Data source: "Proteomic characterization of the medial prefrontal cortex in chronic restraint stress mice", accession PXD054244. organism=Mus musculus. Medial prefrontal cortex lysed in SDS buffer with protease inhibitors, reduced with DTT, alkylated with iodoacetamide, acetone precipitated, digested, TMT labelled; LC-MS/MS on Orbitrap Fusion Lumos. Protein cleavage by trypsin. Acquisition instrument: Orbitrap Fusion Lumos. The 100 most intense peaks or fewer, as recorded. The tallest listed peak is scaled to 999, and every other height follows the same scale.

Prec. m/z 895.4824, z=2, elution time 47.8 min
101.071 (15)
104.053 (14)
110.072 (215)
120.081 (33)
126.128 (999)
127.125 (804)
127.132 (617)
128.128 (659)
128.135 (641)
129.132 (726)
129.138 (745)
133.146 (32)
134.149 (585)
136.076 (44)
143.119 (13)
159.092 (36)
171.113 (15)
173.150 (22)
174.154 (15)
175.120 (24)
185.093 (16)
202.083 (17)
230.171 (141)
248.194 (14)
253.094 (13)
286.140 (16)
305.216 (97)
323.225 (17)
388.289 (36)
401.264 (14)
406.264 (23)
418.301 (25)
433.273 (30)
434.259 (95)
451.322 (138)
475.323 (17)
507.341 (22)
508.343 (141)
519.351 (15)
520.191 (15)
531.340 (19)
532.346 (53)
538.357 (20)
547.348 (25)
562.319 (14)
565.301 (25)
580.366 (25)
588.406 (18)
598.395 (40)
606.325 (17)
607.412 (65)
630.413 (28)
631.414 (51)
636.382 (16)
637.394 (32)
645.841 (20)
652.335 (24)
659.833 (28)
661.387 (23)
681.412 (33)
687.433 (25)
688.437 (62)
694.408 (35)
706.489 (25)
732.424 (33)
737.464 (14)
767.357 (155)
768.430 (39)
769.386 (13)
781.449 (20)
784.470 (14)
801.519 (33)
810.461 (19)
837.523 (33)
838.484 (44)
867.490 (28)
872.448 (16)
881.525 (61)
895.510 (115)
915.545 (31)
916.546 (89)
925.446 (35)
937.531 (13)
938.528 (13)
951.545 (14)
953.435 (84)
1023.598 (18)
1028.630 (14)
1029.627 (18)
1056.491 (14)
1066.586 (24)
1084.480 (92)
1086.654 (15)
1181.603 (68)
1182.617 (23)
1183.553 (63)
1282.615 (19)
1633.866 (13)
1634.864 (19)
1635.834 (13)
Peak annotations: 451.32 y(1), 508.34 y(2), 607.41 y(3), 706.49 y(4), 837.52 y(5), 1023.60 y(6), 434.26 b(1), 565.30 b(2), 652.34 b(3), 767.36 b(4), 953.44 b(5), 1084.48 b(6), 1183.55 b(7), 1282.62 b(8), 406.26 a(1), 925.45 a(5), 1056.49 a(6), 520.19 internal MSDW, 104.05 imm. M, 159.09 imm. W, 305.22 cleaved tag, 126.13 tag reporter, 127.13 tag reporter, 127.13 tag reporter, 128.13 tag reporter, 128.14 tag reporter, 129.13 tag reporter, 129.14 tag reporter, 133.15 tag reporter, 134.15 tag reporter
Possible peptides: {"[+304.2071]-EMSDWMVVGK[+304.2071]": 0.99}
Modifications: a TMTpro tag on the N-terminus and a TMTpro tag on K10; Chemical formula: C67[13C]14H130N14[15N]4O22S2; Share of listed intensity explained: 76%; Observed mass: 1788.950 Da; Order not fixed by the main ion series: none
Probable co-eluting peptide: [+304.2071]-GAVVGIDLGTTNSC[+57.0215]VAVMEGK[+304.2071], charge 3, m/z 896.16; its peaks: 433.27 b(2), 532.35 b(3), 631.41 b(4), 688.44 b(5), 768.43 y(4), 801.52 b(6), 916.55 b(7), 938.53 y(6), 1029.63 b(8), 1086.65 b(9)